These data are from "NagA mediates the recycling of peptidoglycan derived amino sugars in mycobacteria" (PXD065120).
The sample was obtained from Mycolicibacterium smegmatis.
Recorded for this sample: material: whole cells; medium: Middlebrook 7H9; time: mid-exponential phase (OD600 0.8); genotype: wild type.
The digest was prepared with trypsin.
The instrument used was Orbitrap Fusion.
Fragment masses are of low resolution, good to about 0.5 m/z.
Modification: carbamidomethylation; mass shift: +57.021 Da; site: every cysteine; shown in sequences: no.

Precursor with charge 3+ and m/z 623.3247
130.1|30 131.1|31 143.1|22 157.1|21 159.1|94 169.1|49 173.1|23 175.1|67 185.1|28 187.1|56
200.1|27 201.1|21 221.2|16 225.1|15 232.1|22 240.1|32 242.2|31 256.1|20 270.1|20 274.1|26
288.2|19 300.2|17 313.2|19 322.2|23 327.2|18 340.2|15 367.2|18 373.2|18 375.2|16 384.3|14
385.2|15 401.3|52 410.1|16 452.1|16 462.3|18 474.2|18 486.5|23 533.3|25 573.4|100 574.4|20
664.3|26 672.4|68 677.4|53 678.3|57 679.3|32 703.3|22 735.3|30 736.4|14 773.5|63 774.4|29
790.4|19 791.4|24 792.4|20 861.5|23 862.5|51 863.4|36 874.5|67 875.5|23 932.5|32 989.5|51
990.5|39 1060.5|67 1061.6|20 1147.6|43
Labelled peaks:
m/z 175.1: y1 +R
m/z 288.2: y2 +L
m/z 375.2: y3 +S
m/z 462.3: y4 +S
m/z 533.3: y5 +A
m/z 664.3: y6 +M
m/z 735.3: y7 +A
m/z 300.2: b2 +IW
m/z 340.2: b6++
m/z 157.1: y1-H2O
m/z 270.1: y2-H2O
m/z 863.4: y8 or b8
m/z 159.1: imm(W)
m/z 736.4: y7 isotope
Candidates, best first:
1) IWAHGNIAAAQAMASSLR, confident
Chemical formula: C81H130N26O23S
Error: -0.0 ppm
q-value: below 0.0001
Protein match: Mycothiol acetyltransferase (mshD, A4ZHT6)
Protein's organism: Mycolicibacterium smegmatis
Order not fixed by the main ion series: I1-W2, A3-N6, I7-Q11